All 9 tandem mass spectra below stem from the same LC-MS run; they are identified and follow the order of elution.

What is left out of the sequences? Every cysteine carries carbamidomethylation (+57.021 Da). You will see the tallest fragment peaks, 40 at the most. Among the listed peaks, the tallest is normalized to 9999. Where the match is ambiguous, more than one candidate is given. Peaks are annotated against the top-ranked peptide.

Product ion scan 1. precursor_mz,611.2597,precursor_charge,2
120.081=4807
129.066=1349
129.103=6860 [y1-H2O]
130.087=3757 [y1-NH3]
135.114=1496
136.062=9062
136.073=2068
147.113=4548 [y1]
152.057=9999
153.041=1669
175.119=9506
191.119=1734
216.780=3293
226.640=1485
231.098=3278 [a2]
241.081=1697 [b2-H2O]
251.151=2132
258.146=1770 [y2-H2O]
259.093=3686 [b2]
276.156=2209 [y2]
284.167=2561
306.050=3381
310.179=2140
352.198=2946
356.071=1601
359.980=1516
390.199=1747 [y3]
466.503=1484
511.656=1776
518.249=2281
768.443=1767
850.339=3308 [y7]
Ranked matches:
1. EELSDEENEK (99%)
Bonds covered: 5 of 9
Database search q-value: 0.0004
Measured neutral mass: 1220.505 Da
Order taken from the database: S4-E7

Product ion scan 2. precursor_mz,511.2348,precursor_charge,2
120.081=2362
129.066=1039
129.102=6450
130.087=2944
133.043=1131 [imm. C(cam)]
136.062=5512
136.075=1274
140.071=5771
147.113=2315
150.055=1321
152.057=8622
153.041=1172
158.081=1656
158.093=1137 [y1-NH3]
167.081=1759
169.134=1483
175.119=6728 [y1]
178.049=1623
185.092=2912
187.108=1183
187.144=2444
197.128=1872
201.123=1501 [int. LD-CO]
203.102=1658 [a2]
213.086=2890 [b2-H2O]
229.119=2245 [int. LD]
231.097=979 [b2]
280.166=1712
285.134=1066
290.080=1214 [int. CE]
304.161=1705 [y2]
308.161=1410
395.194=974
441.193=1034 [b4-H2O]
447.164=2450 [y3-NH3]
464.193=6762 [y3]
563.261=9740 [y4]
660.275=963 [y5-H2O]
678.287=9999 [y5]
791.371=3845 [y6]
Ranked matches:
1. ETLDVCER (99%)
Bonds covered: 6 of 7
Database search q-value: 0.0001
Measured neutral mass: 1020.455 Da
Order taken from the database: E1-T2

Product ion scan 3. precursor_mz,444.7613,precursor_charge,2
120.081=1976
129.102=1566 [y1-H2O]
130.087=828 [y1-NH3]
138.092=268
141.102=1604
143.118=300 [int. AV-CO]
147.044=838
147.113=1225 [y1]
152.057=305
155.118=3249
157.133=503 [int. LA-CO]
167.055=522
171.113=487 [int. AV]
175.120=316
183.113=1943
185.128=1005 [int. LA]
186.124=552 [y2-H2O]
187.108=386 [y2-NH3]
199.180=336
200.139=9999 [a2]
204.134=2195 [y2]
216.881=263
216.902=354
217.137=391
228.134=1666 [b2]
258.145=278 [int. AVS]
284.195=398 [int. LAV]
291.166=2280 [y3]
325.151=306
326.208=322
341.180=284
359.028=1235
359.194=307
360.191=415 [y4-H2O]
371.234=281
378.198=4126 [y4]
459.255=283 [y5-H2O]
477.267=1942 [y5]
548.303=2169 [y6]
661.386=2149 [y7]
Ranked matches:
1. NILAVSSGK (99%)
Bonds covered: 7 of 8
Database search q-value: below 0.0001
Measured neutral mass: 887.508 Da
Order taken from the database: N1-I2

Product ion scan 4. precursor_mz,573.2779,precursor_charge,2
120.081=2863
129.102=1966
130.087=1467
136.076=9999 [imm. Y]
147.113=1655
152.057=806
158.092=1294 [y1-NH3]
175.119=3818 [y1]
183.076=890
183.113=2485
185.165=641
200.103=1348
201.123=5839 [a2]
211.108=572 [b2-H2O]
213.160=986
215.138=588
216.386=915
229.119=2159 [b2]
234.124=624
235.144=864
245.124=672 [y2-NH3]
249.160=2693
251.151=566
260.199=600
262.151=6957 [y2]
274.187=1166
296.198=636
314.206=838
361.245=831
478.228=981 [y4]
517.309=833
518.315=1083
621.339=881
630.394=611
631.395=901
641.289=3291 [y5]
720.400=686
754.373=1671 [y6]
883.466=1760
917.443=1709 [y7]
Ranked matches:
1. EVYLYTDSR (99%)
Bonds covered: 6 of 8
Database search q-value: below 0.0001
Measured neutral mass: 1144.541 Da
Order taken from the database: E1-V2, T6-D7

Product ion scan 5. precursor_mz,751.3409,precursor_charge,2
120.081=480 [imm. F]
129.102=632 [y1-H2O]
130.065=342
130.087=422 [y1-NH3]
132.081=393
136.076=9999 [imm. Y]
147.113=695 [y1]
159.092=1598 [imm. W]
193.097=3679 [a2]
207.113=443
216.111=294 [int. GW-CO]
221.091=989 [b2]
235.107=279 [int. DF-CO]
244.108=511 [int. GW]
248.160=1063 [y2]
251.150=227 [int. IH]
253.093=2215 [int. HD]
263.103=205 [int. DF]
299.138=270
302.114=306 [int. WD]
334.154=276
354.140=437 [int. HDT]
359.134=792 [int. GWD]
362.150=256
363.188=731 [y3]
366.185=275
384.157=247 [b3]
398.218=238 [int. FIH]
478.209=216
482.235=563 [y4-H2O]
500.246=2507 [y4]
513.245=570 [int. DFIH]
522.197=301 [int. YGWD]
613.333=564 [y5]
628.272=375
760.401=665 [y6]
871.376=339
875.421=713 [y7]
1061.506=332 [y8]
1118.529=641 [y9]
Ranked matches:
1. GYYGWDFIHDTK (99%)
Bonds covered: 10 of 11
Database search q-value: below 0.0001
Measured neutral mass: 1500.667 Da
Order taken from the database: G1-Y2

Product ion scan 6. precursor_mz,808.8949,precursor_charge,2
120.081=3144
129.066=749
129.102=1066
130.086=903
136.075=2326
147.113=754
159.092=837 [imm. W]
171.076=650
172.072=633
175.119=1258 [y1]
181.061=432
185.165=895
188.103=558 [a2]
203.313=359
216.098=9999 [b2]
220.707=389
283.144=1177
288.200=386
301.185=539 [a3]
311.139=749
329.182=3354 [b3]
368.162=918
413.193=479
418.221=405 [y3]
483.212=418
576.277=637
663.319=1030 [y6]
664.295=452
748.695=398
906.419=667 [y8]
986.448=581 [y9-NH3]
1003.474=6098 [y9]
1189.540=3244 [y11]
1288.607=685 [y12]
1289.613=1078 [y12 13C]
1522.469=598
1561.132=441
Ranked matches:
1. TNLVGEPGWSGTGWR (99%)
Bonds covered: 8 of 14
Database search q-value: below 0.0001
Measured neutral mass: 1615.775 Da
Order taken from the database: T1-N2, G5-E6, G8-W9, S10-T12, G13-W14

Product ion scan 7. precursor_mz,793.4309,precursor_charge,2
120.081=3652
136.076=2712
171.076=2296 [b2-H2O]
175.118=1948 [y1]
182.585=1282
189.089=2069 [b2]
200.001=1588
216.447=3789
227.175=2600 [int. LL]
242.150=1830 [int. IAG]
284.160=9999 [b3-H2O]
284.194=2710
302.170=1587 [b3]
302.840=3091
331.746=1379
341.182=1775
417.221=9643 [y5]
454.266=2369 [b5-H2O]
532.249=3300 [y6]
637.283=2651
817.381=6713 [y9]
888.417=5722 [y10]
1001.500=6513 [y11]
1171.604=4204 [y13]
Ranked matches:
1. STLLGIIAGLDDGGAGR (99%)
Bonds covered: 9 of 16
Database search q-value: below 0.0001
Measured neutral mass: 1584.847 Da
Order taken from the database: S1-T2, G5-I6, G9-D11, G13-G16

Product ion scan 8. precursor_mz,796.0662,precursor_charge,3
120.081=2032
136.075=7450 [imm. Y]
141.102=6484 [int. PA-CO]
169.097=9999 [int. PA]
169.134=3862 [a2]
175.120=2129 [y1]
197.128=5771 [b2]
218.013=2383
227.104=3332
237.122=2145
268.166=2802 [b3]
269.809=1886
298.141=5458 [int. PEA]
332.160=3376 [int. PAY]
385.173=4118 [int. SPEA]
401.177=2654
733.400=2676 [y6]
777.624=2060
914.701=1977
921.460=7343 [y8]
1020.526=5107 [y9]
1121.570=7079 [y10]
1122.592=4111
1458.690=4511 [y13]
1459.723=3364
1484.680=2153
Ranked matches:
1. VPAYSPEAIAEHTVGMMLSLNR (90%)
Bonds covered: 8 of 21
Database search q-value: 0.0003
Measured neutral mass: 2385.177 Da
Order taken from the database: V1-P2, Y4-I9, A10-H12, G15-M16, M17-N21

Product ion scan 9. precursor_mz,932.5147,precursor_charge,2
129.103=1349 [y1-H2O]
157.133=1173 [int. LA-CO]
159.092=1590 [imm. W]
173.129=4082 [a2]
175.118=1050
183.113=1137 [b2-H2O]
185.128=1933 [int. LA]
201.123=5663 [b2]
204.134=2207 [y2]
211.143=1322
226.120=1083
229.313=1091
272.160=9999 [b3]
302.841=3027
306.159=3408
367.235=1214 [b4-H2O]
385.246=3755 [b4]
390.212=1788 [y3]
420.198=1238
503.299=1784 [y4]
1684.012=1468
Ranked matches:
1. SLALVALTTAYQELWGK (90%)
Bonds covered: 6 of 16
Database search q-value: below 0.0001
Measured neutral mass: 1863.015 Da
Order taken from the database: S1-L2, V5-E13, G16-K17

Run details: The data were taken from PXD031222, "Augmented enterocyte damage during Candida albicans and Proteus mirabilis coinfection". Species listed for the study: Candida albicans and Proteus mirabilis HI4320. Experimental condition: strain: HI4320; medium: KBM cell culture medium; treatment: none (unconditioned medium); time: 5 h. The digestion used trypsin. What were the spectra measured on? Q Exactive HF.